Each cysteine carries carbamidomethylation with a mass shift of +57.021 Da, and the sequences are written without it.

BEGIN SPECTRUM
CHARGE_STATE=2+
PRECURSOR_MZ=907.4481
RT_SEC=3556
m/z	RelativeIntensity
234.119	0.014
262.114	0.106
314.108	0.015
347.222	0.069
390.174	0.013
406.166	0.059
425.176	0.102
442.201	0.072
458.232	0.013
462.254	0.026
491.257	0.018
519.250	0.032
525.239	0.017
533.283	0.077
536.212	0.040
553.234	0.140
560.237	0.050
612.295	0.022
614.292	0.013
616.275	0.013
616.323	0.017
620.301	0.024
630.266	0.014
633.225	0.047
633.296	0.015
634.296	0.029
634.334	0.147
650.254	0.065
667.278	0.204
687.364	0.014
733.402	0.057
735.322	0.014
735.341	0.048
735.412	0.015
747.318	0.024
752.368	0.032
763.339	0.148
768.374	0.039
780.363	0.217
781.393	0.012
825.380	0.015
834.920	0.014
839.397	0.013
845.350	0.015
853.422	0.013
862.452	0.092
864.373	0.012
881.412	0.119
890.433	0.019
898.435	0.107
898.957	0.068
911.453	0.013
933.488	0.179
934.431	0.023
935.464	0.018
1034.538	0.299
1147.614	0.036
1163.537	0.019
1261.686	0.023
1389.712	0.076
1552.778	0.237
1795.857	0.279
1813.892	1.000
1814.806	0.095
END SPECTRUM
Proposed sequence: FNYQNITAEVTADTVK - confident
Bonds covered: 12 of 15
Measured neutral mass: 1812.882 Da
Order not shown by the fragments: F1-N2, T14-K16
Peak labels: 234.119 -> a2; 262.114 -> b2; 347.222 -> y3; 425.176 -> b3; 458.232 -> y9-18(2+); 462.254 -> y4; 519.250 -> int YQNI; 525.239 -> a4; 533.283 -> y5; 536.212 -> b4-17; 553.234 -> b4; 616.323 -> y6-18; 634.334 -> y6; 650.254 -> b5-17; 667.278 -> b5; 733.402 -> y7; 752.368 -> a6; 763.339 -> b6-17; 768.374 -> y14-17(2+); 780.363 -> b6; 862.452 -> y8; 864.373 -> b7-17; 881.412 -> b7; 898.435 -> precursor-18(2+); 898.957 -> precursor-17(2+); 933.488 -> y9; 934.431 -> b8-18; 1034.538 -> y10; 1147.614 -> y11; 1163.537 -> b10-17; 1261.686 -> y12; 1389.712 -> y13; 1552.778 -> y14; 1813.892 -> precursor

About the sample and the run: Proteins were digested with trypsin.